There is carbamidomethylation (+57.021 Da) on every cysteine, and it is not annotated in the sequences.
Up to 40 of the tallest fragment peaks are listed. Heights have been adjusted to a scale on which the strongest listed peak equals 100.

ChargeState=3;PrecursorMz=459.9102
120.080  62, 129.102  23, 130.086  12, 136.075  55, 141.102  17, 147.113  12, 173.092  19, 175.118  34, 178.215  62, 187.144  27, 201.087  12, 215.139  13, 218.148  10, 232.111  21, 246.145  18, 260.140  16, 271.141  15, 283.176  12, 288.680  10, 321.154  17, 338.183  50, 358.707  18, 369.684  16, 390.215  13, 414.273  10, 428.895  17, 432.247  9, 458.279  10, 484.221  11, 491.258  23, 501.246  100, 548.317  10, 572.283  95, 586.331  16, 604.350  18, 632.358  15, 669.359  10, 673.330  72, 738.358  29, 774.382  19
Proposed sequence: FK(gg)TITTAYYR
Assignment confidence: 99%
Alternatives: -
Mods: a diglycine remnant of ubiquitin on K2
Calculated monoisotopic mass: 1376.7088 Da
Precursor mass error: -0.1 ppm
Protein match: Ras-related protein Rab-13 (RAB13, P51153)
Protein positions: 70-79
Residues the ladder does not order: F1-K2
Matched peaks: 175.118: y1; 338.183: y2; 501.246: y3; 572.283: y4; 673.330: y5; 774.382: y6; 390.215: b2; 491.258: b3; 604.350: b4; 321.154: y2-NH3; 484.221: y3-NH3; 586.331: b4-H2O; 173.092: int. TA; 187.144: int. TI-CO; 215.139: int. TI; 120.080: immonium F; 136.075: immonium Y

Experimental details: Sample species: Homo sapiens. Sample details: strain: HEK293T; material: cells; genotype: mysterin RZ finger mutant (H4509A) overexpression; extract: K-ε-GG ubiquitin remnant peptide enrichment. Protease used: trypsin. The spectra come from Orbitrap Fusion Lumos, and fragmentation was by HCD.